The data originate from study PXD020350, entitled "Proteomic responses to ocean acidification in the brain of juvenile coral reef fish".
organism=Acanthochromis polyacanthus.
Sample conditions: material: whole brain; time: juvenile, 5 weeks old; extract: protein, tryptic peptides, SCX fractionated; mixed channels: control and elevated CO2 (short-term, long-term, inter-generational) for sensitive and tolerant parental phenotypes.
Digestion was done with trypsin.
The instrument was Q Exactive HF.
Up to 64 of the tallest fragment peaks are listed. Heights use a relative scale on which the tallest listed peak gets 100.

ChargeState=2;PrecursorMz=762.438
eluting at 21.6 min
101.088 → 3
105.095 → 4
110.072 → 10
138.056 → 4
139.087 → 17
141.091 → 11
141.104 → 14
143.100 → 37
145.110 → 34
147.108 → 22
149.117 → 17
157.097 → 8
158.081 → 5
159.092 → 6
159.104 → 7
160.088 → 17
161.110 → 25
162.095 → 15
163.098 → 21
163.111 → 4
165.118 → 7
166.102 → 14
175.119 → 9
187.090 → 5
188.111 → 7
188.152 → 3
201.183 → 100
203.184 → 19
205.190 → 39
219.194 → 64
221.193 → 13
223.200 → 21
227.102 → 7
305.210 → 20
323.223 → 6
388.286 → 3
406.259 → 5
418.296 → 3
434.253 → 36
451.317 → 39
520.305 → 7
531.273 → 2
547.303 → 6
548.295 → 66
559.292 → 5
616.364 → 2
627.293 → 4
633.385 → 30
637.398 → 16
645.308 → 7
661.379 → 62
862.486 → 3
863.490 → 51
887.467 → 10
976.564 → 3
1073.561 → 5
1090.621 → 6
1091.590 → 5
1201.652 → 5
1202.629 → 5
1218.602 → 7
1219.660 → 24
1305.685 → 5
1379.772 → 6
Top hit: [+304.2054]-ENIPEWK[+304.2054] 99%
PTMs: an iTRAQ 8-plex tag on the N-terminus and an iTRAQ 8-plex tag on K7
Elemental formula: C56[13C]14H110N16[15N]2O19
Matched intensity: 35%
Cleavages seen: 5 of 6
Observed mass: 1522.861 Da
Fragment assignments: 451.317 [y1], 637.398 [y2], 863.490 [y4], 976.564 [y5], 1090.621 [y6], 434.253 [b1], 548.295 [b2], 661.379 [b3], 887.467 [b5], 1073.561 [b6], 531.273 [b2-NH3], 406.259 [a1], 520.305 [a2], 633.385 [a3], 159.092 [imm W], 305.210 [tag ion]